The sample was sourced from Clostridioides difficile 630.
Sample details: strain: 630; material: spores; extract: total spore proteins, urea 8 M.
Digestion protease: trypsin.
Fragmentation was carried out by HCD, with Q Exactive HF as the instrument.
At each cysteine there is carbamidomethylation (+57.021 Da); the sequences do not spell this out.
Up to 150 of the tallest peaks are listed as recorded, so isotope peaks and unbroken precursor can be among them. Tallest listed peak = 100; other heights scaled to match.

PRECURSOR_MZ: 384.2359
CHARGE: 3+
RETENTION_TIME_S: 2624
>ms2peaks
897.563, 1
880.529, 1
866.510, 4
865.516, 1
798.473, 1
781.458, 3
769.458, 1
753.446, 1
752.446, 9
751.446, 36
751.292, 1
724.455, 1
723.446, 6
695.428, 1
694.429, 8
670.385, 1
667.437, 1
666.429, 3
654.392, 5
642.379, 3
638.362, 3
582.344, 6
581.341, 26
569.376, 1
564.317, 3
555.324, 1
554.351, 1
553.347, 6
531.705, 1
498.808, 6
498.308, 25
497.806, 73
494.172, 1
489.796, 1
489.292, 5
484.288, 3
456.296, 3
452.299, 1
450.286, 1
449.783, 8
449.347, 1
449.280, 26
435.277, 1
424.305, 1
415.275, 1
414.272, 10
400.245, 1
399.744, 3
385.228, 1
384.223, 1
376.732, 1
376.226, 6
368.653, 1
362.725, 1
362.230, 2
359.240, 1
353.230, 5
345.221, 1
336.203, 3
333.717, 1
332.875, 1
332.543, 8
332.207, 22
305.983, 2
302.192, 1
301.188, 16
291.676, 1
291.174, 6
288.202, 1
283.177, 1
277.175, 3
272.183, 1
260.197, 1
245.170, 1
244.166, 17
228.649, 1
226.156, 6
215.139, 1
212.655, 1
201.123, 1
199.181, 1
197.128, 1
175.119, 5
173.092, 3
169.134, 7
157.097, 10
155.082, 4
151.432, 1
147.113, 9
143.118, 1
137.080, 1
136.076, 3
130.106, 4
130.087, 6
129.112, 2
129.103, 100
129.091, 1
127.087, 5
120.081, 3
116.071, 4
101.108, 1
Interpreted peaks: y(1) (147.113) | y(2) (244.166) | y(3) (301.188) | y(4) (414.272) | y(6) (642.379) | y(7)++ (399.744) | y(8)++ (449.280) | y(9)++ (497.806) | y(9)+++ (332.207) | b(2) (157.097) | y(1)-NH3 (130.087) | y(3)-H2O (283.177) | y(7)-NH3 (781.458) | y(8)-NH3 (880.529) | y(9)-NH3++ (489.292) | a(2) (129.103) | a(3) (226.156) | GP-CO internal (127.087) | GP internal (155.082) | VP-CO internal (169.134) | VP internal (197.128) | PVR internal (353.230) | VPVR internal (452.299) | VRVE internal (484.288) | RVEI internal (498.308) | PVRVE internal (581.341) | PVRVEI internal (694.429) | imm K (101.108) | imm R (129.112) | a(2) M+1 (130.106) | y(2) M+1 (245.170) | y(3) M+1 (302.192) | y(9)+++ M+1 (332.543) | y(9)+++ M+2 (332.875) | y(7)++ M+1 (400.245) | y(4) M+1 (415.275) | y(8)++ M+1 (449.783) | y(8)++ M+2 (450.286) | y(9)-NH3++ M+1 (489.796) | PVRVE internal M+1 (582.344) | PVRVEI internal M+1 (695.428)
Possible peptides:
1. GVPVRVEIGPK (confident)
Monoisotopic mass: 1149.6870 Da; Mass error: -1.0 ppm; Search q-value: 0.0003; From protein: Proline--tRNA ligase 2 (proS2, Q18CD7); Species: Clostridioides difficile; Precursor neutral mass: 1149.686 Da; Residues the ladder does not order: G1-V2, V6-E7